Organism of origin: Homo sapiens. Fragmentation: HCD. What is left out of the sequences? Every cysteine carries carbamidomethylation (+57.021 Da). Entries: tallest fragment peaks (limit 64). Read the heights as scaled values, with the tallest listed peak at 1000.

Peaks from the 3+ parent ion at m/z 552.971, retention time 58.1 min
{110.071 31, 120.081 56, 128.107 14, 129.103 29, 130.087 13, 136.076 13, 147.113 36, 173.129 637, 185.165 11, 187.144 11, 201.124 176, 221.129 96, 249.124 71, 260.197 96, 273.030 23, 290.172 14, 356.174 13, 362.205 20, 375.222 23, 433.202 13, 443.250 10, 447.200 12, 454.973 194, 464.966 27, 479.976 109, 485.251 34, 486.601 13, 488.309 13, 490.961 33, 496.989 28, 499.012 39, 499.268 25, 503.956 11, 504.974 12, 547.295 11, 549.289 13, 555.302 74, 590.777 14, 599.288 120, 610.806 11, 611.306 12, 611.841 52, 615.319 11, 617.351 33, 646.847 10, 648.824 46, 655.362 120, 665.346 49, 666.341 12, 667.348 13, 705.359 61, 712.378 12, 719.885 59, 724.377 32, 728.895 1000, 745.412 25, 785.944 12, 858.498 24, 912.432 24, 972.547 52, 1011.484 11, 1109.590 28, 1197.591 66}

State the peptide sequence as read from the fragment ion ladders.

The uncharged mass of the precursor at m/z 552.971 (3+) is 1655.891 Da.

Beginning at water plus a proton (19.018), read the y ions from the C-terminus:
y1 147.113: +128.095 = K
y2 260.197: +113.084 = L/I
y3 375.222: +115.025 = D
y4 488.309: +113.087 = L/I
y5 617.351: +129.042 = E
y6 745.412: +128.061 = Q
y7 858.498: +113.086 = L/I
y8 972.547: +114.049 = N
y9 1109.590: +137.043 = H
Difference between MH+ and the last y ion: 547.31 = a stretch of undetermined residues

That gives [547.31]HNLQELDLK; these steps do not settle the rest. Leu and Ile weigh the same, so both are written L.

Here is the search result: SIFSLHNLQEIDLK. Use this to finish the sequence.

547.31: SIFSL, 547.301 by calculation
The peptide's calculated mass is 1655.888 Da.

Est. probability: 0.99
Assignments:
110.071,imm. H
120.081,imm. F
129.103,y(1)-H2O
130.087,y(1)-NH3
147.113,y(1)
173.129,a(2)
201.124,b(2)
260.197,y(2)
375.222,y(3)
485.251,int(FSLH)
488.309,y(4)
547.295,precursor-NH3 3+
555.302,y(9) 2+
611.841,y(10) 2+
617.351,y(5)
646.847,y(11)-NH3 2+
655.362,y(11) 2+
719.885,y(12)-H2O 2+
728.895,y(12) 2+
745.412,y(6)
858.498,y(7)
972.547,y(8)
1109.590,y(9)